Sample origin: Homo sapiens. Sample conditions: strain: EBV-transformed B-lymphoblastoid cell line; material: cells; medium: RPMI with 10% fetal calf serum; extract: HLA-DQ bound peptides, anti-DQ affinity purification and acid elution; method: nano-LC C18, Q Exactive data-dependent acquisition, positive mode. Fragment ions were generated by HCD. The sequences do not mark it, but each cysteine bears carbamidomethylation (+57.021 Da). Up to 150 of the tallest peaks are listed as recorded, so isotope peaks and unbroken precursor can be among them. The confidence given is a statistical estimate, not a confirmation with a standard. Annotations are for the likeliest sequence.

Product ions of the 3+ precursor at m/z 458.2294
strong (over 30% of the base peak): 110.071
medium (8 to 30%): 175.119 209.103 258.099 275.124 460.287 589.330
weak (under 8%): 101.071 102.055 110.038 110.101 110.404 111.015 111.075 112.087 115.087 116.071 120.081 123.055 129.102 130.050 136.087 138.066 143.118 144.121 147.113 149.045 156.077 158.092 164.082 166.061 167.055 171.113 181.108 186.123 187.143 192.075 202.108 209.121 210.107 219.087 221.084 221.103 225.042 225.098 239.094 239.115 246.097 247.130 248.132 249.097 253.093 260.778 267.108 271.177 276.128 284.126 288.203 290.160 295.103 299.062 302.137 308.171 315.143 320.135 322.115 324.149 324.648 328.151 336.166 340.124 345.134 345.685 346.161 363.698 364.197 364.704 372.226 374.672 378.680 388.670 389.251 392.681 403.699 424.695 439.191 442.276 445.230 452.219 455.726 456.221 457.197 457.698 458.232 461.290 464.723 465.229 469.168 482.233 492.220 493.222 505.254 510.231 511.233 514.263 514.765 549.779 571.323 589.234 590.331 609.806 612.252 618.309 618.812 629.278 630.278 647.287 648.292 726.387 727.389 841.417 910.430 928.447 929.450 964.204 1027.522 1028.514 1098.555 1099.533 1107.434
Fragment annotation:
- 102.055: imm(E)
- 110.071: imm(H)
- 112.087: imm(R-17)
- 138.066: b2^2+
- 143.118: internal-AV-28
- 144.121: internal-AV-28 M+1
- 158.092: y1-17
- 171.113: internal-AV
- 175.119: y1
- 181.108: internal-HA-28
- 186.123: y3-18^2+
- 209.103: internal-HA
- 210.107: internal-HA M+1
- 225.098: internal-DH-28
- 239.115: internal-HE-28
- 247.130: a2
- 248.132: a2 M+1
- 249.097: internal-HE-18
- 253.093: internal-DH
- 267.108: internal-HE
- 271.177: y2-17
- 275.124: b2
- 276.128: b2 M+1
- 288.203: y2
- 308.171: internal-HAV
- 315.143: b6-18^2+
- 322.115: internal-SDH-18
- 324.149: b6^2+
- 324.648: b6^2+ M+1
- 328.151: b3-18
- 340.124: internal-SDH
- 346.161: b3
- 363.698: y6^2+
- 364.197: y6^2+ M+1
- 372.226: y3-17
- 389.251: y3
- 392.681: b7^2+
- 439.191: internal-VSDH
- 442.276: y4-18
- 445.230: b4
- 455.726: y8-18^2+
- 458.232: p^3+
- 460.287: y4
- 461.290: y4 M+1
- 464.723: y8^2+
- 465.229: y8^2+ M+1
- 469.168: internal-SDHE
- 505.254: y9-18^2+
- 514.263: y9^2+
- 514.765: y9^2+ M+1
- 549.779: y10^2+
- 571.323: y5-18
- 589.330: y5
- 590.331: y5 M+1
- 618.309: y11^2+
- 618.812: y11^2+ M+1
- 629.278: b6-18
- 630.278: b6-18 M+1
- 647.287: b6
- 648.292: b6 M+1
- 726.387: y6
- 727.389: y6 M+1
- 841.417: y7
- 910.430: y8-18
- 928.447: y8
- 929.450: y8 M+1
- 1027.522: y9
- 1098.555: y10
Possible identities:
* HHAVSDHEATLR 99%
PTMs: none | Chemical formula: C57H89N21O19 | Precursor error: +1.5 ppm | Bond coverage: 11 of 11 | Measured neutral mass: 1371.666 Da